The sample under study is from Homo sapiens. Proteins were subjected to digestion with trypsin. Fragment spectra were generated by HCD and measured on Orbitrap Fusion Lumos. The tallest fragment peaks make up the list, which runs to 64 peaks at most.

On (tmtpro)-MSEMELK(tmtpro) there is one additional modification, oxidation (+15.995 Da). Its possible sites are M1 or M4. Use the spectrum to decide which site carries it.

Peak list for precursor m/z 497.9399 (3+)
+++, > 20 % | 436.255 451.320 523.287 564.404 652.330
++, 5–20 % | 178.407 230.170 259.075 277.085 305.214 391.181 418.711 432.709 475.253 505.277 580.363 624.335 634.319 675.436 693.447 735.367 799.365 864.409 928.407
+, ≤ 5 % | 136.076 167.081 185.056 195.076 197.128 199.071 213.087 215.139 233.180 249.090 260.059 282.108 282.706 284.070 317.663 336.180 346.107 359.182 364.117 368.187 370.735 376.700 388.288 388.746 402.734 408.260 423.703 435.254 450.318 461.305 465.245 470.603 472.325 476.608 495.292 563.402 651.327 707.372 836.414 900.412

Site: M4. Peptide: (tmtpro)-MSEM(ox)ELK(tmtpro). When tested against b1 at 436.255, b2 at 523.287 and b3 at 652.330, the placement at M4 holds and the placement at M1 does not.

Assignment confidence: 99%
What each peak is: 451.320 [y1]; 652.330 [b3]; 564.404 [y2]; 436.255 [b1]; 523.287 [b2]; 928.407 [b5]; 693.447 [y3]; 277.085 [int(EM(ox))]; 799.365 [b4]; 624.335 [a3]; 864.409 [b5-CH4SO]; 505.277 [b2-H2O]; 305.214 [whole tag]; 259.075 [int(EM(ox)-H2O)]; 675.436 [y3-H2O]; 634.319 [b3-H2O]; 735.367 [b4-CH4SO]; 408.260 [a1]; 900.412 [a5]; 346.107 [int(SEM(ox)-H2O)]; 495.292 [a2]; 476.608 [prec-CH4SO^3+]; 249.090 [int(EM(ox)-CO)]; 364.117 [int(SEM(ox))]; 282.706 [y2^2+]